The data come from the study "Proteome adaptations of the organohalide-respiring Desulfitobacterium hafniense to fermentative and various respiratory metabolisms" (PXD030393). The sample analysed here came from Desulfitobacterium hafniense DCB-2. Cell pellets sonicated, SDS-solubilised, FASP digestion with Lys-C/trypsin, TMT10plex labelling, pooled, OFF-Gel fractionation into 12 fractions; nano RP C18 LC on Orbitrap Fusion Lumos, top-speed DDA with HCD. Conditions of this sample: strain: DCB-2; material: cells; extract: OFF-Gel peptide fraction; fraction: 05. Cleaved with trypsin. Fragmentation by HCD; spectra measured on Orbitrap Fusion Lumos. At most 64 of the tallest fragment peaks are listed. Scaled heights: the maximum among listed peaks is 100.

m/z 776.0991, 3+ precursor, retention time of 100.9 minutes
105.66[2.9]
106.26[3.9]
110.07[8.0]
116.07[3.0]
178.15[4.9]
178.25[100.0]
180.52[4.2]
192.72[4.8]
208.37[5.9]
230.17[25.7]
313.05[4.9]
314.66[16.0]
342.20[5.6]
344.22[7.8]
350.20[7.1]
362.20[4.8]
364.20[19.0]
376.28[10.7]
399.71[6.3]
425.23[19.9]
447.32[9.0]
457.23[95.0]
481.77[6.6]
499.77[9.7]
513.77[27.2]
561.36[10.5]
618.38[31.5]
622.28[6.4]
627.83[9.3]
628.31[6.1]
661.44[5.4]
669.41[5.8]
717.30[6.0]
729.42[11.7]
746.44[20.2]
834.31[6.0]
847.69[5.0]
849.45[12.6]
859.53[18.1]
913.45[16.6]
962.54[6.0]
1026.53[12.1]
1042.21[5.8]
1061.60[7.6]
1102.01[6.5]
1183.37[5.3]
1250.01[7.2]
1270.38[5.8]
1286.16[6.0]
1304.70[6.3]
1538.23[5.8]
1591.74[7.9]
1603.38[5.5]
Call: [+229.1629]-M[+15.9949]HNVADLVENVIQGNAK[+229.1629]
How sure: confident
Could also be: none close
Elemental formula: C94[13C]8H170N26[15N]2O31S | Precursor error: +10.2 ppm | Share of listed intensity explained: 58% | Backbone bonds with an ion: 12 of 16 | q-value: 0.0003 | Protein's organism: Desulfitobacterium hafniense | Residues the ladder does not order: M1-N3, V8-E9, N10-V11
Interpreted peaks: 457.23 b6^2+; 618.38 y4; 513.77 b7^2+; 230.17 cleaved tag; 746.44 y5; 364.20 b4^2+; 859.53 y6; 913.45 b6; 314.66 b3^2+; 849.45 b6-CH4SO; 1026.53 b7; 729.42 y5-NH3; 376.28 y1; 561.36 y3; 627.83 b9^2+; 447.32 y2; 110.07 imm(H); 1061.60 b8-CH4SO; 399.71 b5^2+; 1304.70 b10-CH4SO; 628.31 b3; 962.54 b7-CH4SO; 342.20 internal-LVE